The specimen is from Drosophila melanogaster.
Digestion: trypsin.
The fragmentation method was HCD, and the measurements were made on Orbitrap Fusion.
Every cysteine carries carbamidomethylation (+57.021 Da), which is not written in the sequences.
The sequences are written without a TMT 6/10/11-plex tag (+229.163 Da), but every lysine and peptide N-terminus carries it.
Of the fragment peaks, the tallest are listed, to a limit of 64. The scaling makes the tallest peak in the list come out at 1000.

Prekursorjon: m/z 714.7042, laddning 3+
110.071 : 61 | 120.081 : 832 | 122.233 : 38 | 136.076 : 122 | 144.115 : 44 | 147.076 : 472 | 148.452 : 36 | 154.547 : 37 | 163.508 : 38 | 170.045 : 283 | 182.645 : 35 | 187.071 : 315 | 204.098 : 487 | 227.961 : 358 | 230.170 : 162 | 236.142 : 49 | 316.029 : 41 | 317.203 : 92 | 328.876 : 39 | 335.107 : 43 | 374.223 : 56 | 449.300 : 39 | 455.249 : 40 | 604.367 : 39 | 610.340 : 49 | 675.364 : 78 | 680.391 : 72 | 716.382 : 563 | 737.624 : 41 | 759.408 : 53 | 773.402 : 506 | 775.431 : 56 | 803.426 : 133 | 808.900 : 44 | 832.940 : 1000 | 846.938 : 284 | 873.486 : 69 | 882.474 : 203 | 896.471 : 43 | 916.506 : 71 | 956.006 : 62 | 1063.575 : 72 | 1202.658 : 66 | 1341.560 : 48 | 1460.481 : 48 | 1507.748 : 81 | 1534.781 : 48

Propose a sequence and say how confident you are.
SGPFGQIFRPDNFVFGQ
Conf.: 0.99
Next best: nothing close

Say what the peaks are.
F immonium (120.081), y(1) (147.076), y(2)-17 (187.071), y(2) (204.098), intact tag (230.170), b(1) (317.203), b(2) (374.223), b(9)^2+ (610.340), b(5) (675.364), b(11)^2+ (716.382), b(12)^2+ (773.402), a(6) (775.431), b(6) (803.426), b(13)^2+ (846.938), b(14)^2+ (896.471), b(7) (916.506), b(8) (1063.575), b(9)-17 (1202.658)

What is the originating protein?
Tubulin beta-1 chain (betaTub56D, Q24560), residues 78 to 94 (shared; other genes: 1).